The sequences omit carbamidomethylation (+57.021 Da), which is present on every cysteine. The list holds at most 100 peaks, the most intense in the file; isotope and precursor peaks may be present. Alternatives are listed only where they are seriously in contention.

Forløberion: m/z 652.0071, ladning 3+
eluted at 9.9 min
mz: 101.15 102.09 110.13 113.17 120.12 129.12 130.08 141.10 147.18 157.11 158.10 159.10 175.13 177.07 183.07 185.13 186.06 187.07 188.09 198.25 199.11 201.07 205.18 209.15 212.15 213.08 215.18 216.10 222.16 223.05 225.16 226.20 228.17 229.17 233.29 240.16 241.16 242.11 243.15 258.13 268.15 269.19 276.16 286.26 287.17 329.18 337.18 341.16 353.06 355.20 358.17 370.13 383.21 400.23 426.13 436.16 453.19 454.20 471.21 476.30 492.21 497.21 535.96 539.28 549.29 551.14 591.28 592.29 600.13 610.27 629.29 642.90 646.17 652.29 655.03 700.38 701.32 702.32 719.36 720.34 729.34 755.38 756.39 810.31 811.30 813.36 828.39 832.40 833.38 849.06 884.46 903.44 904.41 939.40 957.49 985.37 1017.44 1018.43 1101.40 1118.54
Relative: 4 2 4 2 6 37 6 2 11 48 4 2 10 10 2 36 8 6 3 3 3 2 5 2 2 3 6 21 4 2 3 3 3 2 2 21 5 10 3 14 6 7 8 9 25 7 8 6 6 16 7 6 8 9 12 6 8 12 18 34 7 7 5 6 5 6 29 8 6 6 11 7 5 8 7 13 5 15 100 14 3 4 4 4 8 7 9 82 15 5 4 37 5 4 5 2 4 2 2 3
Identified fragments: y1 (147.18), y4 (492.21), y5 (629.29), y6 (700.38), y7 (828.39), y8 (957.49), y9²⁺ (535.96), y11³⁺ (400.23), y16²⁺ (849.06), b2 (258.13), b3 (329.18), b7 (756.39), b9 (884.46), y1-H2O (129.12), y2-H2O (242.11), b2-H2O (240.16), b4-H2O (426.13), b5-H2O (497.21), b6-H2O (610.27), y11-NH3²⁺ or y11-H2O²⁺ (591.28), immonium H (110.13), y6 13C (701.32)
Rank 1: EKADALQGALEQAHMTLK (confidence 99%)
Modifications: none
Molecular formula: C83H140N24O28S
Error: +0.3 ppm
Measured neutral mass: 1952.999 Da

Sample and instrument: Protease used: trypsin. Spectrometer: Orbitrap Fusion Lumos. Expect fragment mass errors of up to 0.5 m/z.